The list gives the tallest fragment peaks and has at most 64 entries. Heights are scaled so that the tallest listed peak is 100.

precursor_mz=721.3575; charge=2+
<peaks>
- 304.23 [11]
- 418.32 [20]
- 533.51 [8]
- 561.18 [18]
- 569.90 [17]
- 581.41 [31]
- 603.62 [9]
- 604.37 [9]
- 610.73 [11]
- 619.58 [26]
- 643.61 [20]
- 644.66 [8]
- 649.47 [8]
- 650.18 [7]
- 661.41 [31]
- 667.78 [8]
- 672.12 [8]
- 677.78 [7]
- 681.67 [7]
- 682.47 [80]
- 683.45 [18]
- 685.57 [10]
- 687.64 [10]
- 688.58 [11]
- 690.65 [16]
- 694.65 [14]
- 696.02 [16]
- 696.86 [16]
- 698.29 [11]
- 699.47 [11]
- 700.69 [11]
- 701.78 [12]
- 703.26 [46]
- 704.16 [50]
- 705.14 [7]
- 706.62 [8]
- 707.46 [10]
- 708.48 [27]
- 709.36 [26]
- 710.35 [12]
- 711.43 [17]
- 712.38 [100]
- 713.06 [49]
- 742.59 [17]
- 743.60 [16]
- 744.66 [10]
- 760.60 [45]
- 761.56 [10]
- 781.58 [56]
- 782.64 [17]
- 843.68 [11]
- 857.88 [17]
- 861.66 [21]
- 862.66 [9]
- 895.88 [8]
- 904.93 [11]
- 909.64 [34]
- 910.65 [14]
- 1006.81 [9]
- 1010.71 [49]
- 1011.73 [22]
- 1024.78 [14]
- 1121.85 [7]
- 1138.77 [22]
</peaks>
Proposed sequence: GFVQTQVTYNER (prob. 0.99)
Molecular formula: C63H96N18O21
Theoretical neutral mass: 1440.6997 Da
Precursor error: +0.5 ppm
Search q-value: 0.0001
Observed mass: 1440.700 Da
Residues whose order the peaks leave open: G1-F2, V3-Q4, N10-R12
Interpreted peaks: [(304.23, "y2 or b3"), (418.32, "y3"), (533.51, "b5"), (581.41, "y4"), (619.58, "y10²⁺"), (661.41, "b6"), (682.47, "y5"), (683.45, "y5 iso1"), (712.38, "p-H2O²⁺"), (742.59, "b7-H2O"), (760.60, "b7"), (761.56, "b7 iso1"), (781.58, "y6"), (782.64, "y6 iso1"), (843.68, "b8-H2O"), (861.66, "b8"), (862.66, "b8 iso1"), (909.64, "y7"), (910.65, "y7 iso1"), (1010.71, "y8"), (1011.73, "y8 iso1"), (1024.78, "b9"), (1138.77, "y9 or b10")]

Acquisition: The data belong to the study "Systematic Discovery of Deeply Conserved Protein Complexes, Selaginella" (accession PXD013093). In terms of species, the sample is from Selaginella moellendorffii. Conditions of this sample: run type: fraction series; material: green tissue; extract: native protein extract, size exclusion chromatography; fraction: SEC fraction 20. For digestion, trypsin was used. Run on Orbitrap Fusion Lumos. Fragments were measured at unit resolution, so match them within 0.5 m/z.